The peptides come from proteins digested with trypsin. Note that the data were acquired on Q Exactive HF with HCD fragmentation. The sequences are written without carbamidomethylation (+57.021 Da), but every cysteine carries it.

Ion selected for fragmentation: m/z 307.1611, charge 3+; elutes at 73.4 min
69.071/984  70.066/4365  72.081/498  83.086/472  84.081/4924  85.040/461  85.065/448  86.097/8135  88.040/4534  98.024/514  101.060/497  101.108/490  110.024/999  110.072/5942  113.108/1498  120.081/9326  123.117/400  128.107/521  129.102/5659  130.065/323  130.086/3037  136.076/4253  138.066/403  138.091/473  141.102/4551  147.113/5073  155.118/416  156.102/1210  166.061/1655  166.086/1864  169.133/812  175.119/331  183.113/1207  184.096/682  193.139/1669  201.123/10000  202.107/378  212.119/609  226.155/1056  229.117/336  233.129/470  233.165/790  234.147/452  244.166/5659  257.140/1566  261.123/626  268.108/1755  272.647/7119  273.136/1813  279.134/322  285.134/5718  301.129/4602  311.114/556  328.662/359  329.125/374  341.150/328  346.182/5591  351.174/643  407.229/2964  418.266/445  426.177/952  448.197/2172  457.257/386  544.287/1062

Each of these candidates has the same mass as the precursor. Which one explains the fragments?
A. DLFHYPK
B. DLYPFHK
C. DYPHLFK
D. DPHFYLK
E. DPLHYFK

Candidate A.

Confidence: 0.99
Assignments: [(147.113, "y1"), (244.166, "y2"), (407.229, "y3"), (544.287, "y4"), (272.647, "y4++"), (346.182, "y5++"), (229.117, "b2"), (129.102, "y1-H2O"), (130.086, "y1-NH3"), (226.155, "y2-H2O"), (88.040, "a1"), (201.123, "a2"), (233.129, "internal YP-CO"), (257.140, "internal FH-CO"), (261.123, "internal YP"), (273.136, "internal HY-CO"), (285.134, "internal FH"), (301.129, "internal HY"), (448.197, "internal FHY"), (70.066, "imm. P"), (84.081, "imm. K-NH3"), (86.097, "imm. L/I"), (101.108, "imm. K"), (110.072, "imm. H"), (120.081, "imm. F"), (136.076, "imm. Y")]